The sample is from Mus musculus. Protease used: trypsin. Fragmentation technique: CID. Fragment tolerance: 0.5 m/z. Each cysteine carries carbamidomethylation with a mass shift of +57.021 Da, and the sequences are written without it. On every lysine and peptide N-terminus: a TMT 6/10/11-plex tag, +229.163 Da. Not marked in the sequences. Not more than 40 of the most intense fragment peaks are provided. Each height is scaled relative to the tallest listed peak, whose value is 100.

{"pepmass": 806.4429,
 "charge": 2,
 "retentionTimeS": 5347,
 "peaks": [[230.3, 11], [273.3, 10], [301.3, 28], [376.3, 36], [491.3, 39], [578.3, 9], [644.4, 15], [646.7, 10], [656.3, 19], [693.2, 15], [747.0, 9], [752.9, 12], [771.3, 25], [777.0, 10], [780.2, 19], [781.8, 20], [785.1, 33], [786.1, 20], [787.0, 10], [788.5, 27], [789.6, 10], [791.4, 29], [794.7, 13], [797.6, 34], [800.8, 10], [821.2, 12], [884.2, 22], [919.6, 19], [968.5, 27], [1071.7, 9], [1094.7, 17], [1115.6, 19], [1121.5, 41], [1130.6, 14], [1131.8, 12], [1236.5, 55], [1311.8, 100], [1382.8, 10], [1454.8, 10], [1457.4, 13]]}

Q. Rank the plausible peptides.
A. APVFFQSDDK
Confidence: secure, 99%

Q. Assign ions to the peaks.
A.
273.3 a1
301.3 b1
376.3 y1
491.3 y2
644.4 b4
656.3 y9^2
693.2 y4
791.4 b5
797.6 p-H2O^2
821.2 y5
919.6 b6
968.5 y6
1115.6 y7
1121.5 b8
1236.5 b9
1311.8 y9

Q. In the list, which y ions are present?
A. y1, y2, y4, y5, y6, y7 and y9.

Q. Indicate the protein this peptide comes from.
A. Microtubule-associated protein 2 (Map2, P20357), residues 340 to 349.